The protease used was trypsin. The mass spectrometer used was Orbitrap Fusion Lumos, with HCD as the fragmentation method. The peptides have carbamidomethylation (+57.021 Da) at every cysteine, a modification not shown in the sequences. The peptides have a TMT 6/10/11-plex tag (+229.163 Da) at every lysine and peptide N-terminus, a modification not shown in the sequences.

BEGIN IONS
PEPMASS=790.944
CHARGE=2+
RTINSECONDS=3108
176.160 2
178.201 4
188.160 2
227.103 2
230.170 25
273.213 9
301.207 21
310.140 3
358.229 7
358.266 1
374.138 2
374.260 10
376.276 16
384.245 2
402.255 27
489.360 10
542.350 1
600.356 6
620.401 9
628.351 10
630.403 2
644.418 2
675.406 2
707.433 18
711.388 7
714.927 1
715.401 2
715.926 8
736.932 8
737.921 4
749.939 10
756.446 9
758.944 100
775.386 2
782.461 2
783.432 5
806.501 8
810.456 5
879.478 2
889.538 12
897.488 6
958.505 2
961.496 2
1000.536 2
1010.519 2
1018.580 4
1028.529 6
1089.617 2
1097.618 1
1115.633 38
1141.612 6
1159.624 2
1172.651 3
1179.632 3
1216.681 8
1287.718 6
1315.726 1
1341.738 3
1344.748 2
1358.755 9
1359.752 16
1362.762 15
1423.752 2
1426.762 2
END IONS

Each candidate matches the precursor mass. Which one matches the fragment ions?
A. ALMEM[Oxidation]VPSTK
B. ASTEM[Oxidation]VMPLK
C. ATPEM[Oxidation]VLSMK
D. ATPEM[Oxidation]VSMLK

Option D. b and y ions matched to peaks: 2 for A, 3 for B, 8 for C and 11 for D.

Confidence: almost certain, 99%
Identified fragments: 376.276 = y1, 489.360 = y2, 620.401 = y3, 707.433 = y4, 806.501 = y5, 1179.632 = y8, 301.207 = b1, 402.255 = b2, 628.351 = b4, 775.386 = b5, 961.496 = b7, 358.266 = y1-H2O, 889.538 = y6-CH4SO, 1018.580 = y7-CH4SO, 1115.633 = y8-CH4SO, 1216.681 = y9-CH4SO, 384.245 = b2-H2O, 711.388 = b5-CH4SO, 810.456 = b6-CH4SO, 897.488 = b7-CH4SO, 1028.529 = b8-CH4SO, 1141.612 = b9-CH4SO, 273.213 = a1, 374.260 = a2, 600.356 = a4, 758.944 = precursor-CH4SO++, 374.138 = internal PEM[Oxidation], 230.170 = tag ion